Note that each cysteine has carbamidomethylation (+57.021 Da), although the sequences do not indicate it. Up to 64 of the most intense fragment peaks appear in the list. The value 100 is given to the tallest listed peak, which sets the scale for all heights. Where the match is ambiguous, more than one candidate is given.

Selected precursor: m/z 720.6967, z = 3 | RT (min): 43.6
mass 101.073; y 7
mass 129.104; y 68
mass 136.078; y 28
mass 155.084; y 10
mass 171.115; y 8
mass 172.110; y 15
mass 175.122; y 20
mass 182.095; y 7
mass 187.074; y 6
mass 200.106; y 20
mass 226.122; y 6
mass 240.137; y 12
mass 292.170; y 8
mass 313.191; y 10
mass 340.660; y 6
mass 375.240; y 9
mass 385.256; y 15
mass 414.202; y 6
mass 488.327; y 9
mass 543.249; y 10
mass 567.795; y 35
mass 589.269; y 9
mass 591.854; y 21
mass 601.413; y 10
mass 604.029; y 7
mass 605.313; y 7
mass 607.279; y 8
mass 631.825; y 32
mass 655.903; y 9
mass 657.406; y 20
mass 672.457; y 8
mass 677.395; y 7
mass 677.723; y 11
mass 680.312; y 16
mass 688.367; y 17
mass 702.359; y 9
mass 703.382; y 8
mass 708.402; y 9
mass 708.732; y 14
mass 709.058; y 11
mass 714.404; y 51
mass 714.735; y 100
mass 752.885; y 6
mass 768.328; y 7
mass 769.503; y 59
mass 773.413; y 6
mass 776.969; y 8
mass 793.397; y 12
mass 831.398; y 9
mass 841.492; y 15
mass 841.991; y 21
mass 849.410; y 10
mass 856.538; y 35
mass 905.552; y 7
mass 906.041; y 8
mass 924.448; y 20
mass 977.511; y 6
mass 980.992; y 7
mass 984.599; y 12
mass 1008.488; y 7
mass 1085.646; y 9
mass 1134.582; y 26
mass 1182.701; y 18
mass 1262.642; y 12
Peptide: QAIDNNEIGAPLMLHCAHR [confident]
PTMs: only the fixed ones
Precursor mass error: +14.7 ppm
Matched intensity: 30%
Cleavages seen: 10 of 18
Protein's organism: Brochothrix thermosphacta
Precursor neutral mass: 2159.068 Da
Stretches of unproven order: Q1-A2, D4-N6, G9-A10, P11-M13, C16-H18
Fragment ions: a1 101.073 | a2 172.110 | y1 175.122 | b2-18 182.095 | b2 200.106 | int GAP 226.122 | b3 313.191 | y5(2+) 340.660 | int AIDN 414.202 | y4 543.249 | y9(2+) 567.795 | y11(2+) 631.825 | y5 680.312 | y12(2+) 688.367 | y13(2+) 752.885 | b7-17 768.328 | y6 793.397 | y16(2+) 924.448 | y17(2+) 980.992 | b10-18 1008.488 | y9 1134.582 | y11 1262.642
Probable second peptide in the scan: EGYKELEKPTQSPALILSR/3 at m/z 720.41, with b2 187.074 | y3 375.240 | y4 488.327 | y5 601.413 | b5 607.279 | y7 769.503 | b7 849.410 | y8 856.538 | b8 977.511 | y9 984.599 | y10 1085.646 | y11 1182.701

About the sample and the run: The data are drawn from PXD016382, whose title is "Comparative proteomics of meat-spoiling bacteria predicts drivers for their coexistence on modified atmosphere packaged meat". Recorded for this sample: material: bacterial cells; medium: meat simulation medium; time: exponential growth phase. Cleavage enzyme: trypsin. The measurements used Q Exactive HF-X as the mass spectrometer and HCD for fragmentation.